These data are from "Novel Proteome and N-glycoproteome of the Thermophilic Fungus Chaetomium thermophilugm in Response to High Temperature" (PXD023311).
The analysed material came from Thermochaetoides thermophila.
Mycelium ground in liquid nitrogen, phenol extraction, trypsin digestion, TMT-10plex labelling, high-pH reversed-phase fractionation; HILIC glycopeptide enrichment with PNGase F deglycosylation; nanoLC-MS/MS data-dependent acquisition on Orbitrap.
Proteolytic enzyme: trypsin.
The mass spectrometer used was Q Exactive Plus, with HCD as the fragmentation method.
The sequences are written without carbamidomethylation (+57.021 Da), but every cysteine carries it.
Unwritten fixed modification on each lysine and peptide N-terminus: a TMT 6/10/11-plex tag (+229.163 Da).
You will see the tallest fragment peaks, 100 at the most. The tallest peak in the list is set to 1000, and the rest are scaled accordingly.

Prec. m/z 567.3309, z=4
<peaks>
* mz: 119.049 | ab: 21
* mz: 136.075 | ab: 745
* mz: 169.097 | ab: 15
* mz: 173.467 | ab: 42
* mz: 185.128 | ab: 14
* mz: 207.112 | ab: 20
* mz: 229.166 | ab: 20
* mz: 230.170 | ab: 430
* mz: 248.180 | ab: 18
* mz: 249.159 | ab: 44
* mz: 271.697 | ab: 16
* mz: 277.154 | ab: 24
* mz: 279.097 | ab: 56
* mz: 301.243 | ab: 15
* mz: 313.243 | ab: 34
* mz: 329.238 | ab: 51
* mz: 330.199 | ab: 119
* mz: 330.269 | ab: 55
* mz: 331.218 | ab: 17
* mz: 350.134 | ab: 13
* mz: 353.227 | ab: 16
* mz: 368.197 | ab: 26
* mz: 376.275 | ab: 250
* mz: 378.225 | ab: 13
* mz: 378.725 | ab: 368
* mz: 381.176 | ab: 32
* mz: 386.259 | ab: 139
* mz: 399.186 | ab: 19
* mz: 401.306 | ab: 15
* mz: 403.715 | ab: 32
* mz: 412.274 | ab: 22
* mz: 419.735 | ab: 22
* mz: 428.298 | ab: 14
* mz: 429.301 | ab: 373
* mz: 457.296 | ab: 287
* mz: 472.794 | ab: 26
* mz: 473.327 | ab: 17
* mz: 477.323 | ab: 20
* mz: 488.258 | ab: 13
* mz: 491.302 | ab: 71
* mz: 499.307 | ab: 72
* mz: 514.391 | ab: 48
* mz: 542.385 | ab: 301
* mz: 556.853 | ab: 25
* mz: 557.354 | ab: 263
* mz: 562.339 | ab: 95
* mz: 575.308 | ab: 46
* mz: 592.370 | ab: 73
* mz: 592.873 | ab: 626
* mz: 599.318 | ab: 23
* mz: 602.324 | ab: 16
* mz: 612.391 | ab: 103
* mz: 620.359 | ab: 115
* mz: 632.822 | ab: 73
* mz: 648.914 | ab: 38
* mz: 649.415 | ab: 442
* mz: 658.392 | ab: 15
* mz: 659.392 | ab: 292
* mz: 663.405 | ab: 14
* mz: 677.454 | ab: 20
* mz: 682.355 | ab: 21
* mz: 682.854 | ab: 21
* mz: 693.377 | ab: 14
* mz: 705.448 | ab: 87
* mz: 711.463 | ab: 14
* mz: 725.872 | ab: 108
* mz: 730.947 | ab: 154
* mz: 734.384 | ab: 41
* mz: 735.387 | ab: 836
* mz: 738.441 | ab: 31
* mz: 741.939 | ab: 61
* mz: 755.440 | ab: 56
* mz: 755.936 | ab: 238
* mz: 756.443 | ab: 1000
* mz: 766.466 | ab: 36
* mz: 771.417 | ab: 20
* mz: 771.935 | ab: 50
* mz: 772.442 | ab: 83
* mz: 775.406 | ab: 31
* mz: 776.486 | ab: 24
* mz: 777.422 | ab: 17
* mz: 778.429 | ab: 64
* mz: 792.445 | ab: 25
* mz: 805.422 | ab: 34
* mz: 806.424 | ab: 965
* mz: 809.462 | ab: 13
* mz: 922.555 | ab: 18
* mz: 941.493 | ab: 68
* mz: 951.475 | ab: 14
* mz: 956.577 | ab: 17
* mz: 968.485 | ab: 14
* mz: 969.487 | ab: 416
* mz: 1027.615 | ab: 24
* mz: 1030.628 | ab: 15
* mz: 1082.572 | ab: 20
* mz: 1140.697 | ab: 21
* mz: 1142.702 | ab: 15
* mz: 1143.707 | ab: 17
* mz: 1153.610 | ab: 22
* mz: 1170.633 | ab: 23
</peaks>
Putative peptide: VGAYDAYLAKPPADK
ID confidence: 99%
Lower-ranked matches: none
Mods: only the fixed ones
Molecular formula: C97[13C]12H171N20[15N]3O28
Theoretical neutral mass: 2265.2978 Da
Precursor error: -1.4 ppm
Organism: Chaetomium thermophilum
Precursor neutral mass: 2265.294 Da
Order taken from the database: none
Ion assignments: immonium Y = 136.075 | internal PA = 169.097 | internal LA = 185.128 | whole tag = 230.170 | internal YL-CO = 249.159 | internal YL = 277.154 | internal YD = 279.097 | a1+ = 301.243 | b1+ = 329.238 | y4++ = 330.199 | internal AYD = 350.134 | y1+ = 376.275 | y5++ = 378.725 | internal PPAD = 381.176 | b2+ = 386.259 | a3+ = 429.301 | b3+ = 457.296 | y2+ = 491.302 | internal LAK = 542.385 | y6++ = 557.354 | y3+ = 562.339 | y7++ = 592.873 | b4+ = 620.359 | y8++ = 649.415 | y4+ = 659.392 | internal YLAK = 705.448 | y9++ = 730.947 | b5+ = 735.387 | y5-H2O+ = 738.441 | b10++ = 755.936 | y5+ = 756.443 | y10++ = 766.466 | a6+ = 778.429 | b6+ = 806.424 | a7+ = 941.493 | b7-H2O+ = 951.475 | b7+ = 969.487 | b8+ = 1082.572 | b9+ = 1153.610